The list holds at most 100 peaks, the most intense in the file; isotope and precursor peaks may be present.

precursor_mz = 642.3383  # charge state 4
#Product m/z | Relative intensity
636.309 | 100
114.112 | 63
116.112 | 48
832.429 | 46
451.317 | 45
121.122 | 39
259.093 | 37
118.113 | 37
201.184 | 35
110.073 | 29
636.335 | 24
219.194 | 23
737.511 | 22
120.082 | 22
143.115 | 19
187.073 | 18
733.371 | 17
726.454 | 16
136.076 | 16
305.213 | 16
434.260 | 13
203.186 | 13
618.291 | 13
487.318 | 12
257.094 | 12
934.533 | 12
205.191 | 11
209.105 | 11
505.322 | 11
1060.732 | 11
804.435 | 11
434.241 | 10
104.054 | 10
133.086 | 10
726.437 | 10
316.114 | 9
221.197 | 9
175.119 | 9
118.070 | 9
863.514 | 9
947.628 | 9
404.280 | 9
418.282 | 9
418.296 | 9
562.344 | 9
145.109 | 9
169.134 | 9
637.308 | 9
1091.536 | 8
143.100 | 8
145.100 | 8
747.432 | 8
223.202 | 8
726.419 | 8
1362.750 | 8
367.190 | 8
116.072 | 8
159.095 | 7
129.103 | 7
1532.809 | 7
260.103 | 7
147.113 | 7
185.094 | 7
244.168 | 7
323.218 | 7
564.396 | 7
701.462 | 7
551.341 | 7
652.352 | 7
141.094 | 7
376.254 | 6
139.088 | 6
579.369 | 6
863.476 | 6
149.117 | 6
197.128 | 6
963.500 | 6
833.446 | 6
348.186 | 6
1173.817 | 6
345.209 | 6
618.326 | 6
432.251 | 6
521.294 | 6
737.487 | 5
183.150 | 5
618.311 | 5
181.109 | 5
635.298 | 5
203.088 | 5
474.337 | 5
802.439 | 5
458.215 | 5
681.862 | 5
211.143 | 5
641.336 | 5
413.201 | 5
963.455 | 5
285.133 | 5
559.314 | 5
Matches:
1. (+304.21)-ESDPVMAGIGEEIAHFQK(+304.21) (99%)
Molecular formula: C99[13C]14H180N28[15N]2O35S
Calculated monoisotopic mass: 2565.3358 Da
Error: -4.6 ppm
Bonds covered: 14 of 17
Protein match: Nucleoporin Nup159/Nup146 N-terminal domain-containing protein (NUP214, A0ABI8AQ37)
Organism: Felis catus
Order taken from the database: G10-I13
Peaks accounted for:
* 451.317 = y1
* 579.369 = y2
* 726.437 = y3
* 863.514 = y4
* 432.251 = y4 2+
* 934.533 = y5
* 1362.750 = y9
* 681.862 = y9 2+
* 1532.809 = y11
* 802.439 = y12 2+
* 434.260 = b1
* 521.294 = b2
* 636.309 = b3
* 733.371 = b4
* 832.429 = b5
* 963.455 = b6
* 1091.536 = b8
* 562.344 = y2-NH3
* 618.311 = b3-H2O
* 804.435 = a5
* 260.103 = int MAG
* 316.114 = int GEE
* 104.054 = immonium M
* 110.073 = immonium H
* 305.213 = cleaved tag
* 114.112 = tag reporter
* 116.112 = tag reporter
* 118.113 = tag reporter
* 121.122 = tag reporter
* 637.308 = b3 iso1

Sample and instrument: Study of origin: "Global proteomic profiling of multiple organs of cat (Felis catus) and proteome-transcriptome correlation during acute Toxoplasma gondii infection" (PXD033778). Sample source (organism): Felis catus. Sample details: time: 7 days post-infection. The proteins were cleaved with trypsin. Instrument for these spectra: TripleTOF 5600.